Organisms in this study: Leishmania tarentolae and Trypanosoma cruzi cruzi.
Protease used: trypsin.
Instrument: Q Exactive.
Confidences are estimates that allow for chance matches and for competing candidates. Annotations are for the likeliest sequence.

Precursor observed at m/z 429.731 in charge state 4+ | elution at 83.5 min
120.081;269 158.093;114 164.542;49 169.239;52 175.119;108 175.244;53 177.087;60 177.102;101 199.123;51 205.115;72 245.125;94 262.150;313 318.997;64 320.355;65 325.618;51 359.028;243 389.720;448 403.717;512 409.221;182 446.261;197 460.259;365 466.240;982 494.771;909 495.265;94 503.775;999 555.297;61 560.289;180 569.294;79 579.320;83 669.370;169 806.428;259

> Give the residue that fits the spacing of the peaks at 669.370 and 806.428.
Observed 137.058, residue mass 137.059, matched to histidine (H).

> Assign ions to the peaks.
503.775 is b9^2+, 466.240 is y4, 494.771 is b9-H2O^2+, 403.717 is b7^2+, 460.259 is b8^2+, 262.150 is y2, 120.081 is immonium F, 806.428 is b7, 409.221 is y3, 560.289 is b10-H2O^2+, 669.370 is b6, 158.093 is y1-NH3, 175.119 is y1, 245.125 is y2-NH3, 495.265 is b9-NH3^2+, 579.320 is y5, 569.294 is b10^2+, 205.115 is y3^2+

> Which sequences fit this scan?
VERVGQHISMIGFSR
Chance of being right: 99%
Runners-up: none